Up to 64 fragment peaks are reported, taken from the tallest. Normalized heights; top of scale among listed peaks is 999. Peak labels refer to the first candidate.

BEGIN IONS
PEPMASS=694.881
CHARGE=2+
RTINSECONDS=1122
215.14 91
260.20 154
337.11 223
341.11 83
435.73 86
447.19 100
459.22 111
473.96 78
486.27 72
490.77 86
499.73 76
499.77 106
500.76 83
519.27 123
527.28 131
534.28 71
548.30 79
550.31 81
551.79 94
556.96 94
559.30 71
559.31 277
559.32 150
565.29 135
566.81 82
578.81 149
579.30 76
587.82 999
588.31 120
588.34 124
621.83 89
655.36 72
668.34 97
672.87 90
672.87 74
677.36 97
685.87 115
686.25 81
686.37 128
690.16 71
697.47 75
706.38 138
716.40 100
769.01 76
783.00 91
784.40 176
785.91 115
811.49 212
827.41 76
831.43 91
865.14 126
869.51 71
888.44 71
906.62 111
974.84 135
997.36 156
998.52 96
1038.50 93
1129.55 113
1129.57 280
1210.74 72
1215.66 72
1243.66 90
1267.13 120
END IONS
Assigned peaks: 260.20 [y2 +LK] | 706.38 [y6] | 559.31 [y10^2+] | 587.82 [y11^2+ +G] | 215.14 [b2 +TI] | 527.28 [b6] | 998.52 [b10] | 499.77 [b10^2+] | 1129.57 [b11 +M] | 565.29 [b11^2+] | 621.83 [b12^2+ +L] | 550.31 [y10-18^2+] | 578.81 [y11-18^2+] | 579.30 [y11-17^2+] | 490.77 [b10-18^2+] | 686.37 [p-17^2+] | 447.19 [int. SVEM]
Proposed peptide: TIGPASRSVEMLK, very high
Mods: none
Explained intensity: 40%
Backbone bonds with an ion: 7 of 12
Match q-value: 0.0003
Protein match: Pyruvate kinase PKM (Pkm, P52480)
Protein positions: 50-62
Organism: Mus musculus
Residues the ladder does not order: T1-I2, P4-S6, S8-E10

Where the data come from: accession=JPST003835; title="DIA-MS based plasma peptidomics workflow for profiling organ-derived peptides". Derived from Mus musculus. Experimental condition: material: muscle; extract: endogenous peptide extract. Keep in mind that nobody digested this sample with a protease before measuring it. Tandem mass spectra were obtained on timsTOF HT.